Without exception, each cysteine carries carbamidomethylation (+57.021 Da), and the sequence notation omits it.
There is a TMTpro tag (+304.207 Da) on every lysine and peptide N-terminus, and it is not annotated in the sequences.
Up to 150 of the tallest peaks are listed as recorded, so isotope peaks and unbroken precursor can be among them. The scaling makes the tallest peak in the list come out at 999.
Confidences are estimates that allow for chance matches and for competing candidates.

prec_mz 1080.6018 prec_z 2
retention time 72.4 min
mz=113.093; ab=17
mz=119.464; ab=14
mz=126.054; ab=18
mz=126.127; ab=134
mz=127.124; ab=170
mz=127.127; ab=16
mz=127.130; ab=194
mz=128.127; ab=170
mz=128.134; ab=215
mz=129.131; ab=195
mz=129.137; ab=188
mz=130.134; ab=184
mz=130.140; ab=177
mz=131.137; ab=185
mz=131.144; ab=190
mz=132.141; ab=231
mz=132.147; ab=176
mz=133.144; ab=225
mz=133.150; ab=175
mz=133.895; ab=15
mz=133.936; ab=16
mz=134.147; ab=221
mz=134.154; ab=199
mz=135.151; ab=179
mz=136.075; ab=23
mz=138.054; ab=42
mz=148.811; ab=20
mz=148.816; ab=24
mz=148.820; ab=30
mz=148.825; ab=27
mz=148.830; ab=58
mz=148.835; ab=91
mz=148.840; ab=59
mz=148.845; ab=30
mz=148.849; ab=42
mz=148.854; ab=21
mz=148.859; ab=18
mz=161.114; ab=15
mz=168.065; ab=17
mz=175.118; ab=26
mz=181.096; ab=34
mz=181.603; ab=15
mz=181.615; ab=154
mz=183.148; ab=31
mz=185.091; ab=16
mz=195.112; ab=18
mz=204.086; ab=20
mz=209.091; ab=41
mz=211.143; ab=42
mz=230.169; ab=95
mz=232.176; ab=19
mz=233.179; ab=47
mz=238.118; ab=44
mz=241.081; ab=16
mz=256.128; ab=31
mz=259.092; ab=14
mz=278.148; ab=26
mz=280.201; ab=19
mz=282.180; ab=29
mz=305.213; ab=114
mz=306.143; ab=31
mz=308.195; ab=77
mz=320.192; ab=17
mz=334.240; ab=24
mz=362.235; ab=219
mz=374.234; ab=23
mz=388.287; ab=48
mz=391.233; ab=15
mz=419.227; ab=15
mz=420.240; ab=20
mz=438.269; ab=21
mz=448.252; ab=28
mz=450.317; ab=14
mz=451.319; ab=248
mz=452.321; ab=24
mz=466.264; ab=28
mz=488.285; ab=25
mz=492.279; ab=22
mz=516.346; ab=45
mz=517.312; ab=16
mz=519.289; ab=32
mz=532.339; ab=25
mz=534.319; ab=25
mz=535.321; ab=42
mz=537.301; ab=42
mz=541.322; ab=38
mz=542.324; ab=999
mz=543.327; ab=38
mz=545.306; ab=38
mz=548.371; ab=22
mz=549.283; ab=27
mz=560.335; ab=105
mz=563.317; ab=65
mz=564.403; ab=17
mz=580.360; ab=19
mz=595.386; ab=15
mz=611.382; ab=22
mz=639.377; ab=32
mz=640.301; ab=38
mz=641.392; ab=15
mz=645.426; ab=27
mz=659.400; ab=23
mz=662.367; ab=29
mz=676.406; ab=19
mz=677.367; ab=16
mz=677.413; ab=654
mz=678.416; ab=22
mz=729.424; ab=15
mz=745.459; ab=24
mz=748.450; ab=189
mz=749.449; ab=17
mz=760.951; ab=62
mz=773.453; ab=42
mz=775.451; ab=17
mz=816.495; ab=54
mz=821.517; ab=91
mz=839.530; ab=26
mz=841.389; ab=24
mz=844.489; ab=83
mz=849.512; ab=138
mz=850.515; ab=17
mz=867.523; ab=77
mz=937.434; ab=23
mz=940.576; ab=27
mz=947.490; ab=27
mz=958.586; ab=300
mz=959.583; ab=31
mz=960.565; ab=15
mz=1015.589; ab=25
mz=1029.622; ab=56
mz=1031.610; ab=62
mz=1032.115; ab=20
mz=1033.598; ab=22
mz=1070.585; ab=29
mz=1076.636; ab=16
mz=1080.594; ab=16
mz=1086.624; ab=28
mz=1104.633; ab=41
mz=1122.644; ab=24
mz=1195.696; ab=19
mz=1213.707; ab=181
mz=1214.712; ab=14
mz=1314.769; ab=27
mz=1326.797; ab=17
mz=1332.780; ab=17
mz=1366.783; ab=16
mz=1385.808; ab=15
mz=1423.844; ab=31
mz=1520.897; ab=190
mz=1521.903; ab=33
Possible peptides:
* GPT[Phospho]PPLPSAPLAPEK (prob. 99%)
PTMs: phosphorylation on T3
Molecular formula: C84[13C]14H161N18[15N]4O29P
Theoretical neutral mass: 2159.1889 Da
Matched intensity: 75%
Cleavages seen: 11 of 14
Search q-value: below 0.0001
Source protein: AT-rich interactive domain-containing protein 5B (ARID5B, Q14865)
Residues: 537-551
Organism: Homo sapiens
Fragment matches: 451.319 = y1; 580.360 = y2; 677.413 = y3; 748.450 = y4; 958.586 = y6; 1029.622 = y7; 1213.707 = y9; 1326.797 = y10; 1423.844 = y11; 1520.897 = y12; 760.951 = y12^2+; 362.235 = b1; 640.301 = b3; 947.490 = b6; 659.400 = y3-H2O; 940.576 = y6-H2O; 1195.696 = y9-H2O; 542.324 = b3-H3PO4; 639.377 = b4-H3PO4; 849.512 = b6-H3PO4; 1033.598 = b8-H3PO4; 1104.633 = b9-H3PO4; 1314.769 = b11-H3PO4; 1385.808 = b12-H3PO4; 334.240 = a1; 1031.610 = p-H3PO4^2+; 1080.594 = p^2+; 183.148 = internal PL-CO; 185.091 = internal PS; 195.112 = internal PP; 211.143 = internal PL; 238.118 = internal PSA-H2O; 256.128 = internal PSA; 282.180 = internal APL; 308.195 = internal PPL; 466.264 = internal PLPSA; 492.279 = internal PPLPS; 537.301 = internal PSAPLA; 563.317 = internal PPLPSA; 305.213 = tag ion; 126.127 = reporter ion; 127.124 = reporter ion; 127.127 = reporter ion; 127.130 = reporter ion; 128.127 = reporter ion; 128.134 = reporter ion; 129.131 = reporter ion; 129.137 = reporter ion; 130.134 = reporter ion; 130.140 = reporter ion; 131.137 = reporter ion; 131.144 = reporter ion; 132.141 = reporter ion; 132.147 = reporter ion; 133.144 = reporter ion; 133.150 = reporter ion; 134.147 = reporter ion; 134.154 = reporter ion; 135.151 = reporter ion; 452.321 = y1 isotope; 543.327 = b3-H3PO4 isotope; 678.416 = y3 isotope; 749.449 = y4 isotope; 850.515 = b6-H3PO4 isotope; 959.583 = y6 isotope; 1032.115 = p-H3PO4^2+ isotope; 1214.712 = y9 isotope; 1521.903 = y12 isotope

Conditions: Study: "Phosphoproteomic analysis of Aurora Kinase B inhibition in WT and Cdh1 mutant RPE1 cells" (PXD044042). Source organism: Homo sapiens. Proteolysis: trypsin. The instrument in this experiment was Orbitrap Eclipse; ions were fragmented by HCD.